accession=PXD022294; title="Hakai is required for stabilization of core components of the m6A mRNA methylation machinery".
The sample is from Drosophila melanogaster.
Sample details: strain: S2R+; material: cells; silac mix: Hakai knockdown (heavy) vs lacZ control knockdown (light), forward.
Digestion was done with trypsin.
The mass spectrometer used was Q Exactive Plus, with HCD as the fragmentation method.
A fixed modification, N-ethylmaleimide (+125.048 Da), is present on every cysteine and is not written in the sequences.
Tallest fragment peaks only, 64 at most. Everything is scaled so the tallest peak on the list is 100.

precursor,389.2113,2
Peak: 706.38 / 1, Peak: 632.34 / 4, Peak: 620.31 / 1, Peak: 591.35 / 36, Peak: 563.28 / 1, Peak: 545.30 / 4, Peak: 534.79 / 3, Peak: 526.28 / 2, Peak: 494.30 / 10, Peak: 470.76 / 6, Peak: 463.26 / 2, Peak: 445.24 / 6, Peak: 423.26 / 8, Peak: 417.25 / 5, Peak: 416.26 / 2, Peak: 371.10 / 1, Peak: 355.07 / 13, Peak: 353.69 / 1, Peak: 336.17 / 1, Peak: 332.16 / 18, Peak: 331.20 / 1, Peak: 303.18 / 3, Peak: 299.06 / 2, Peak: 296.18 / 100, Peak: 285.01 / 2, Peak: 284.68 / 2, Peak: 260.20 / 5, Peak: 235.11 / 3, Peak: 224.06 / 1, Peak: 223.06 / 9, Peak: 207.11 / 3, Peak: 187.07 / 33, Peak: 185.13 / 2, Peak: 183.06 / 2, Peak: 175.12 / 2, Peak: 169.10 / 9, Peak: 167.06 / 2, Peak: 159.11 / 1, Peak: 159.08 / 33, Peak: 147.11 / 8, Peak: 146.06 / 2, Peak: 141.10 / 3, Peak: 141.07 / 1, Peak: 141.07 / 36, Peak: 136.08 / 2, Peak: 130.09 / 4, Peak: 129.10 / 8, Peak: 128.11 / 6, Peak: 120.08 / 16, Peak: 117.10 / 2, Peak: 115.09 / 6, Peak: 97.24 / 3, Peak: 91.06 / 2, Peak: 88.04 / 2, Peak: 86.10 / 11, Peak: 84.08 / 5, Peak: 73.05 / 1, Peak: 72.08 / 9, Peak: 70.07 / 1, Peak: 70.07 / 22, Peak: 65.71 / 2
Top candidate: ADPAYLK
P(correct): 99%
Monoisotopic mass: 776.4069 Da
Precursor mass error: +1.5 ppm
Backbone bonds with an ion: 6 of 6
Protein: protein-serine/threonine phosphatase (PpD3, Q9VH81)
Measured neutral mass: 776.408 Da
Residues the ladder does not order: none
Peak identities: 147.11: y1 | 260.20: y2 | 423.26: y3 | 494.30: y4 | 591.35: y5 | 296.18: y5++ | 706.38: y6 | 353.69: y6++ | 187.07: b2 | 129.10: y1-H2O | 130.09: y1-NH3 | 159.08: a2 | 141.10: int(PA-CO) | 169.10: int(PA) | 207.11: int(AY-CO) | 235.11: int(AY) | 332.16: int(PAY) | 445.24: int(PAYL) | 70.07: Imm-P | 84.08: Imm-K-NH3 | 86.10: Imm-L/I | 88.04: Imm-D | 136.08: Imm-Y